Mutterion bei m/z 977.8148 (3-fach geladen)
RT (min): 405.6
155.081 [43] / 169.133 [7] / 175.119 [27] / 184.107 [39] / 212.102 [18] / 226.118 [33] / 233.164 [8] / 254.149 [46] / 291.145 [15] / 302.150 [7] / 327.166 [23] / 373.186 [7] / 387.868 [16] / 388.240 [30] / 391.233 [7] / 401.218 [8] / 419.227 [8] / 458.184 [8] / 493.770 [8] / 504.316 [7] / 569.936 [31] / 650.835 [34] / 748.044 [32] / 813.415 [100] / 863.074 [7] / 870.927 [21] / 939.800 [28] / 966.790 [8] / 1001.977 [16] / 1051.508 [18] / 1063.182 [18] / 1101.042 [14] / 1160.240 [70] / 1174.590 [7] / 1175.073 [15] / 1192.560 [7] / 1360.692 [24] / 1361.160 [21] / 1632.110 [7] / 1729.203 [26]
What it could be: {"NPPGFAFVVFDDPLDAQDAVEALDGRR": "probable"}
Modifications: none
Chemical formula: C131H195N35O42
Matched intensity: 50%
Bonds covered: 12 of 26
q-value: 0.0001
Protein match: RRM domain-containing protein (TRIADDRAFT_64092, B3S183)
Residues: 39-65
Measured neutral mass: 2930.423 Da
Order not fixed by the main ion series: P3-A6, F10-D11, P13-D15, A16-D18, A19-D24, G25-R26
Ions assigned:
813.42 y15^2
155.08 int(PG)
184.11 a2
650.84 y12^2
388.24 y3
939.80 y26^3
175.12 y1
870.93 y16^2
1051.51 y19^2
212.10 b2
1001.98 y18^2
291.15 b3-H2O
1101.04 y20^2
493.77 y9^2
1174.59 y21^2
373.19 int(PGFA)
302.15 int(PGF)

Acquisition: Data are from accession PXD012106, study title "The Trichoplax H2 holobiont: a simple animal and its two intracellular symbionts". Species sampled: Trichoplax sp. H2. Conditions of this sample: material: whole animals. Enzymatic digestion was performed using trypsin. Note that the data were acquired on Q Exactive with HCD fragmentation.